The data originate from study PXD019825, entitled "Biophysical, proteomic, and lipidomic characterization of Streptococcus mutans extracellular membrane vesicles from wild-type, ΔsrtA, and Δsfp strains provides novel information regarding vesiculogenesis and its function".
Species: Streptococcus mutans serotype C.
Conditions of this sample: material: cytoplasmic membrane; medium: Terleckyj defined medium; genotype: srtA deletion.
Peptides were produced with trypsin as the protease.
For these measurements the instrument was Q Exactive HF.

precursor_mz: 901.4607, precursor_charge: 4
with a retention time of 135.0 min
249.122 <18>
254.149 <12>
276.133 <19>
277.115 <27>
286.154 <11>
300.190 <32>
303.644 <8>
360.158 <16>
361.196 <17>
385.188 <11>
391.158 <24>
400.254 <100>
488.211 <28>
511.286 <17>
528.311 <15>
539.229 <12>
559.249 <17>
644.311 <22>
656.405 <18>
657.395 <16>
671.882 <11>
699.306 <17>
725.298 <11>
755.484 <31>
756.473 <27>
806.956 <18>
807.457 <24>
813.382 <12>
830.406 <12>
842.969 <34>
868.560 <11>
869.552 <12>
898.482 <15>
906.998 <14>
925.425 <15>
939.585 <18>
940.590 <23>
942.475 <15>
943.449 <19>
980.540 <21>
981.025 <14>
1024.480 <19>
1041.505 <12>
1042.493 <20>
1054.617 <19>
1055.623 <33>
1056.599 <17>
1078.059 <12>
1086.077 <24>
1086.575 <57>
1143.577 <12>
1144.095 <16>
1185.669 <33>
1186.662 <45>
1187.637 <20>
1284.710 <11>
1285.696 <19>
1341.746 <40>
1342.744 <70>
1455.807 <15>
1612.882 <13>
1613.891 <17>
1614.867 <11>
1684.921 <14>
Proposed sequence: TVVWNGPMGVFENPDFQAGTIGVMDAIVKQ[Deamidated]PGVK, probability 80%
Measured neutral mass: 3601.814 Da
Interpreted peaks: 254.149: internal PGV | 276.133: internal FQ | 286.154: internal VW | 300.190: b3 | 360.158: internal PDF | 400.254: y4 | 488.211: internal FENP | 528.311: y10^2 | 559.249: internal PDFQA | 657.395: y6 | 671.882: y13^2 | 756.473: y7 | 807.457: y16^2 | 842.969: y17^2 | 869.552: y8 | 898.482: y18-NH3^2 | 906.998: y18^2 | 925.425: b9-NH3 | 940.590: y9 | 980.540: y19^2 | 1024.480: b10-NH3 | 1041.505: b10 | 1055.623: y10 | 1078.059: y21-NH3^2 | 1086.575: y21^2 | 1143.577: y22^2 | 1186.662: y11 | 1285.696: y12 | 1342.744: y13 | 1455.807: y14 | 1613.891: y16 | 1684.921: y17